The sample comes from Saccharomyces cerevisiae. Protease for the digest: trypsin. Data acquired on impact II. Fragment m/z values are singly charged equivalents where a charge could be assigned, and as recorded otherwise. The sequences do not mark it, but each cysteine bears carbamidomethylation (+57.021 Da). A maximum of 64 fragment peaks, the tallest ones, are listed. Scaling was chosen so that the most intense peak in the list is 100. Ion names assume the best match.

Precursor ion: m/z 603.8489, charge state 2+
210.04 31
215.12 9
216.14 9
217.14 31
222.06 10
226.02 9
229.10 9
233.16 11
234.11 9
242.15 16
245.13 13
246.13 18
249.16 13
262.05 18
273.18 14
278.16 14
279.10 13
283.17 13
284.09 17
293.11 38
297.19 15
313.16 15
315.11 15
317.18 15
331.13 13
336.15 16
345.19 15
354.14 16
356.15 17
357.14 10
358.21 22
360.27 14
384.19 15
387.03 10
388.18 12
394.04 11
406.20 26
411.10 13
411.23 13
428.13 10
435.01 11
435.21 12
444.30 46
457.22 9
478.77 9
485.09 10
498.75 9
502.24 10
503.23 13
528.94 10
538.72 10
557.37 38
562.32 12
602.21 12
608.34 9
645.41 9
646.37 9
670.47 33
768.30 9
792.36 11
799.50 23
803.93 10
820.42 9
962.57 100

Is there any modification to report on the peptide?
None.

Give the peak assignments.
444.30: y(4)
557.37: y(5) +I
670.47: y(6) +L
799.50: y(7) +E
962.57: y(8) +Y
245.13: b(2) +ML
820.42: b(7)
217.14: a(2)
406.20: int. LYE

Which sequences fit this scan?
MLYELIGLVR (confidence 0.99)

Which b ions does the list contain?
b2 and b7.

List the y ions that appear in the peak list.
y4, y5, y6, y7 and y8.

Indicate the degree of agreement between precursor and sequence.
Calculated m/z: 603.8494; error: -0.8 ppm.

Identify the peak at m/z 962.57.
That peak, m/z 962.57, is y(8): the last 8 residues (YELIGLVR), charge 1+.